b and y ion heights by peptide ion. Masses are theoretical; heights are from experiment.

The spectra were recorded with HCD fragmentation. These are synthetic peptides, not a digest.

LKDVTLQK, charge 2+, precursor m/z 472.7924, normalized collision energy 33
147.113 / 440 y1,
242.186 / 180 b2,
275.171 / 240 y2,
357.213 / 120 b3,
388.255 / 130 y3,
416.250 / 350 y7++,
456.282 / 30 b4,
489.303 / 200 y4,
557.329 / 80 b5,
588.372 / 190 y5,
670.413 / 30 b6,
703.398 / 999 y6,
831.493 / 240 y7

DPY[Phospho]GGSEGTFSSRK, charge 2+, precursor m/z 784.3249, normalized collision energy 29
456.117 / 20 b3,
477.278 / 30 y4,
513.138 / 20 b4,
556.770 / 20 y11++,
570.160 / 20 b5,
624.346 / 20 y5,
678.285 / 50 y12++,
711.272 / 20 b13++,
725.394 / 20 y6,
726.811 / 999 y13++,
782.416 / 60 y7,
786.234 / 20 b7,
911.458 / 20 y8,
998.490 / 30 y9,
1055.512 / 30 y10,
1112.533 / 100 y11,
1355.563 / 20 y12

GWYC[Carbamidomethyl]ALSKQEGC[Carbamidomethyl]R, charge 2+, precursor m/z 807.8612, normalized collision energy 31
175.119 / 240 y1,
244.108 / 799 b2,
335.150 / 150 y2,
392.171 / 240 y3,
407.171 / 270 b3,
521.214 / 200 y4,
567.202 / 80 b4,
604.779 / 450 y10++,
638.239 / 150 b5,
649.272 / 320 y5,
686.311 / 789 y11++,
751.323 / 70 b6,
777.367 / 340 y6,
779.350 / 110 y12++,
864.399 / 999 y7,
977.483 / 599 y8,
1048.520 / 589 y9,
1208.551 / 589 y10,
1371.614 / 230 y11

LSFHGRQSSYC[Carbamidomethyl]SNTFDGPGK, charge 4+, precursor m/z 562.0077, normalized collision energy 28
147.113 / 120 y1,
151.097 / 10 y3++,
201.123 / 100 b2,
204.134 / 90 y2,
301.187 / 190 y3,
310.656 / 90 y6++,
358.208 / 719 y4,
361.179 / 50 y7++,
473.235 / 999 y5,
485.251 / 60 b4,
500.752 / 180 b9++,
542.576 / 280 b14+++,
582.283 / 390 b10++,
620.304 / 659 y6,
662.299 / 460 b11++,
705.815 / 300 b12++,
711.313 / 30 y19+++,
721.352 / 370 y7,
762.836 / 529 b13++,
813.360 / 240 b14++,
835.394 / 80 y8,
922.427 / 50 y9,
1163.559 / 20 b10

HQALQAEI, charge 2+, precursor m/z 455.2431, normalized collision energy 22
132.102 / 579 y1,
261.145 / 110 y2,
266.125 / 80 b2,
289.656 / 300 b5++,
325.174 / 320 b6++,
332.182 / 40 y3,
389.696 / 120 b7++,
450.246 / 190 b4,
578.305 / 549 b5,
649.342 / 699 b6,
778.384 / 999 b7

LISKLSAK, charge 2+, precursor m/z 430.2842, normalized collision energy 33
147.113 / 170 y1,
218.150 / 50 y2,
227.175 / 90 b2,
305.182 / 210 y3,
317.200 / 50 y6++,
373.742 / 90 y7++,
418.266 / 200 y4,
442.302 / 30 b4,
546.361 / 90 y5,
555.386 / 20 b5,
633.393 / 999 y6,
746.477 / 240 y7

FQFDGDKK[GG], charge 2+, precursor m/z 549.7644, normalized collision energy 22
261.156 / 20 y1,
276.134 / 649 b2,
389.251 / 40 y2,
423.203 / 60 b3,
476.230 / 70 y7++,
538.230 / 20 b4,
561.299 / 100 y4,
676.326 / 210 y5,
710.278 / 20 b6,
823.394 / 999 y6,
838.373 / 20 b7,
951.453 / 10 y7

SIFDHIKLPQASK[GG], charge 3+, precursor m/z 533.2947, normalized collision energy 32
201.123 / 999 b2,
261.156 / 300 y1,
348.188 / 240 y2,
419.225 / 120 y3,
477.774 / 150 b8++,
526.300 / 60 b9++,
568.333 / 60 y9++,
590.330 / 430 b10++,
600.278 / 410 b5,
625.848 / 280 b11++,
644.336 / 230 y5,
669.364 / 290 b12++,
699.380 / 330 y11++,
713.362 / 400 b6,
841.457 / 250 b7,
885.515 / 140 y7,
954.541 / 390 b8,
998.599 / 60 y8,
1051.594 / 160 b9

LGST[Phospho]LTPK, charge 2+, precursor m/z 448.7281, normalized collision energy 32
147.113 / 150 y1,
171.113 / 320 b2,
244.166 / 999 y2,
258.145 / 30 b3,
345.213 / 290 y3,
363.675 / 10 y6++,
439.159 / 20 b4,
458.297 / 150 y4,
726.343 / 60 y6,
783.365 / 509 y7